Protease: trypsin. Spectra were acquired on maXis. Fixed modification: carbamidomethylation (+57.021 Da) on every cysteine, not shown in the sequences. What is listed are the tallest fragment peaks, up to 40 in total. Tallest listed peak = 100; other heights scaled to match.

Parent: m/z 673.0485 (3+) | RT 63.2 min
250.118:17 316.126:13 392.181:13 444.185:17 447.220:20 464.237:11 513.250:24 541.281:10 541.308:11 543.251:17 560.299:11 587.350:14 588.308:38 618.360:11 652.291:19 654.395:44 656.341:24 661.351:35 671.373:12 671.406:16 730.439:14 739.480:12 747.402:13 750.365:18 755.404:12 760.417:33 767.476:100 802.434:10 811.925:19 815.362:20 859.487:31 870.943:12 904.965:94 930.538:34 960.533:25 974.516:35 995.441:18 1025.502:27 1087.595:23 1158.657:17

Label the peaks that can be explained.
  447.220 y4
  560.299 y5
  661.351 y6
  760.417 y7
  859.487 y8
  974.516 y9
  1087.595 y10
  541.308 b5
  654.395 b6
  767.476 b7
  930.538 b8
  1158.657 b10
  739.480 a7
  392.181 int YLD

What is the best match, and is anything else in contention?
{"RLVGDLIYLDVVTLEGNK": "99%"}

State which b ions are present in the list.
b5, b6, b7, b8 and b10.

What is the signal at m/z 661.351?
m/z 661.351 is due to y6, that is, the last 6 residues (TLEGNK), charge 1+.